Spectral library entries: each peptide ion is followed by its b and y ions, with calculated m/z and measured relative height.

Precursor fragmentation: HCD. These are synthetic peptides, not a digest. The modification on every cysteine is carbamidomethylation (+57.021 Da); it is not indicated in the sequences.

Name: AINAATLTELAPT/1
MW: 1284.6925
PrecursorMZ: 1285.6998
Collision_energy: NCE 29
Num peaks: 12
185.128 29 b2
217.118 157 y2
288.155 29 y3
299.171 214 b3
370.208 428 b4
441.246 557 b5
542.293 871 b6
655.377 671 b7
756.425 485 b8
885.468 999 b9
998.552 728 b10
1069.589 514 b11

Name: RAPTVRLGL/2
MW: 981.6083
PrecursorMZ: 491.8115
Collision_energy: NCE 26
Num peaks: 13
132.102 227 y1
189.123 590 y2
228.146 500 b2
302.207 227 y3
341.211 999 b6++
378.242 454 y7++
397.753 272 b7++
413.761 91 y8++
426.264 318 b8++
525.314 227 b5
557.377 45 y5
755.477 772 y7
826.515 726 y8

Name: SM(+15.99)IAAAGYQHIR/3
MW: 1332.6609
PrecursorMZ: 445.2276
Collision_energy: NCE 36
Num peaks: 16
175.119 839 y1
213.135 110 y3++
235.075 869 b2
288.203 460 y2
348.159 90 b3
358.696 180 y5++
387.206 290 y6++
422.725 390 y7++
425.262 899 y3
458.243 120 y8++
553.320 789 y4
716.384 330 y5
773.405 999 y6
844.442 839 y7
915.480 559 y8
986.517 370 y9

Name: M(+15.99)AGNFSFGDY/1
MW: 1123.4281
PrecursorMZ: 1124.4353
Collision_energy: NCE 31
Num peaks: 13
182.081 200 y1
219.080 929 b2
276.101 230 b3
297.108 220 y2
354.130 140 y3
390.144 999 b4
501.198 290 y4
537.213 979 b5
588.230 170 y5
624.245 170 b6
735.298 120 y6
771.313 40 b7
943.361 40 b9

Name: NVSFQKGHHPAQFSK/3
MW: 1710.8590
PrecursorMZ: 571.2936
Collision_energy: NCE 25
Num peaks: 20
147.113 20 y1
214.119 160 b2
234.145 10 y2
301.151 20 b3
339.184 20 y6++
381.213 10 y3
407.714 70 y7++
504.754 50 y9++
518.260 130 b9++
568.802 30 y10++
632.831 30 y11++
677.362 200 y6
706.365 110 y12++
739.868 20 b13++
749.881 999 y13++
783.384 30 b14++
799.415 20 y14++
814.421 20 y7
898.453 50 b8
1008.501 10 y9

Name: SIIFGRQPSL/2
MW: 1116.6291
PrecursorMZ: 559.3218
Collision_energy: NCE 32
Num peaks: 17
132.102 20 y1
201.123 440 b2
219.134 20 y2
314.207 100 b3
316.187 80 y3
329.188 20 y6++
402.722 40 y7++
444.245 10 y4
459.264 20 y8++
600.346 30 y5
657.368 549 y6
674.398 30 b6
802.457 60 b7
804.436 999 y7
899.510 10 b8
917.520 549 y8
986.542 10 b9

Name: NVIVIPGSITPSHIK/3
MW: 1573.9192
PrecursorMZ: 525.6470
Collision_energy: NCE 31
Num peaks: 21
147.113 30 y1
214.119 360 b2
260.197 20 y2
291.174 60 y5++
327.203 210 b3
341.698 40 y6++
397.256 30 y3
426.271 130 b4
484.288 30 y4
518.793 999 y10++
539.355 60 b5
575.335 190 y11++
581.341 370 y5
681.411 10 y13++
682.388 250 y6
780.461 30 b8
795.472 50 y7
882.504 70 y8
939.526 120 y9
1036.579 500 y10
1149.663 30 y11

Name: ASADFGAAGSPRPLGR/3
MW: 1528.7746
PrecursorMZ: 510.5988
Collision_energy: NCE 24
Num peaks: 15
159.076 210 b2
230.114 20 b3
345.140 110 b4
348.219 10 y6++
391.735 20 y7++
420.246 80 y8++
455.764 150 y9++
491.283 150 y10++
492.209 50 b5
519.794 999 y11++
549.230 10 b6
593.328 669 y12++
650.841 699 y13++
686.360 729 y14++
729.876 130 y15++

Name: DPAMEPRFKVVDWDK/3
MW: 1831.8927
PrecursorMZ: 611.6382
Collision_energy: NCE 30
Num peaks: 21
147.113 228 y1
213.087 315 b2
262.140 98 y2
284.124 391 b3
415.165 65 b4
448.219 217 y3
536.766 22 b9++
563.246 76 y4
586.300 152 b10++
635.834 54 b11++
645.354 793 y10++
662.314 98 y5
693.348 43 b12++
709.875 337 y11++
761.383 76 y6
775.395 825 y12++
786.387 65 b13++
810.914 999 y13++
859.440 87 y14++
889.478 11 y7
1036.546 11 y8

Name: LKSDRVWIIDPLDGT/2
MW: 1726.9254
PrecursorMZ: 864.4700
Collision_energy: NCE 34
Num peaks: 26
120.066 40 y1
177.087 40 y2
242.186 50 b2
292.114 20 y3
329.218 10 b3
405.198 30 y4
443.251 80 b7++
444.245 20 b4
499.793 150 b8++
502.251 490 y5
556.335 50 b9++
600.346 100 b5
613.848 170 b10++
617.278 70 y6
662.375 70 b11++
699.415 60 b6
718.917 20 b12++
776.430 20 b13++
885.494 210 b7
998.578 300 b8
1111.662 300 b9
1226.689 999 b10
1323.742 20 b11
1436.826 40 b12
1486.754 40 y13
1551.853 20 b13

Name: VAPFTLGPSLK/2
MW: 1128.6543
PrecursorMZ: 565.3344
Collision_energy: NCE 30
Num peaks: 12
147.113 40 y1
171.113 100 b2
260.197 20 y2
444.282 60 y4
480.282 999 y9++
501.303 210 y5
515.800 70 y10++
614.387 130 y6
715.435 400 y7
862.503 200 y8
959.556 240 y9
1030.593 20 y10

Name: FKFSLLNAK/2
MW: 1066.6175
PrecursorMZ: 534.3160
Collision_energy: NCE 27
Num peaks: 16
147.113 160 y1
218.150 30 y2
276.171 400 b2
332.193 80 y3
423.239 90 b3
445.277 60 y4
460.782 180 y8++
510.271 20 b4
558.361 50 y5
623.355 10 b5
645.393 280 y6
736.439 20 b6
792.461 999 y7
850.482 20 b7
920.556 30 y8
921.519 30 b8

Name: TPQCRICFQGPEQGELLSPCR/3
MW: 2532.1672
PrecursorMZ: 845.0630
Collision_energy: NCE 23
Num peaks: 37
175.119 83 y1
199.108 83 b2
432.202 749 y3
458.710 83 b7++
519.234 999 y4
532.244 42 b8++
596.273 375 b9++
624.784 250 b10++
632.318 624 y5
643.298 541 b5
671.825 375 y12++
735.854 125 y13++
737.832 375 b12++
745.403 416 y6
756.382 166 b6
801.861 458 b13++
809.388 125 y14++
830.372 208 b14++
889.403 83 y15++
894.893 416 b15++
916.413 166 b7
931.467 916 y8
951.435 250 b16++
1007.977 291 b17++
1023.996 83 y17++
1051.493 208 b18++
1059.525 250 y9
1063.481 208 b8
1104.011 83 y18++
1168.041 125 y19++
1188.568 83 y10
1191.540 500 b9
1248.561 333 b10
1285.620 166 y11
1342.642 333 y12
1470.701 42 y13
1474.657 83 b12